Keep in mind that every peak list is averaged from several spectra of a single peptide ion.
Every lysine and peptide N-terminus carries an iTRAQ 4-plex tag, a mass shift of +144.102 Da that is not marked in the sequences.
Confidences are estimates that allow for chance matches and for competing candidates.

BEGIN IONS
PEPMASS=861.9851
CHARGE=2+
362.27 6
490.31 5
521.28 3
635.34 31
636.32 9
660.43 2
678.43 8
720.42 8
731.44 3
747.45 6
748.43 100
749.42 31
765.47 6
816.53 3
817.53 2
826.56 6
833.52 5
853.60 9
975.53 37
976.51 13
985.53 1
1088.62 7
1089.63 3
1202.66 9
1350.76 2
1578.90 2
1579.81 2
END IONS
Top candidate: AASFNIIPSSTGAAK, highly likely; or AASFNIPISSTGAAK, less likely
Two adjacent residues could be the other way round.
Mods: only the fixed ones; Monoisotopic mass: 1721.9556 Da; Cleavages seen: 7 of 14
Explained peaks (top candidate):
ion	m/z
y2	362.27
y4	490.31
b4	521.28
b5	635.34
b5 13C	636.32
y6-H2O	660.43
y6	678.43
a6	720.42
b6-NH3	731.44
y7-H2O	747.45
b6	748.43
b6 13C	749.42
y7	765.47
a7	833.52
y9	975.53
y9 13C	976.51
y10	1088.62
y10 13C	1089.63
y11	1202.66

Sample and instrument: Sample organism: Arabidopsis thaliana. Note that fragmentation was by CID. Fragment m/z values are accurate only to about 0.5.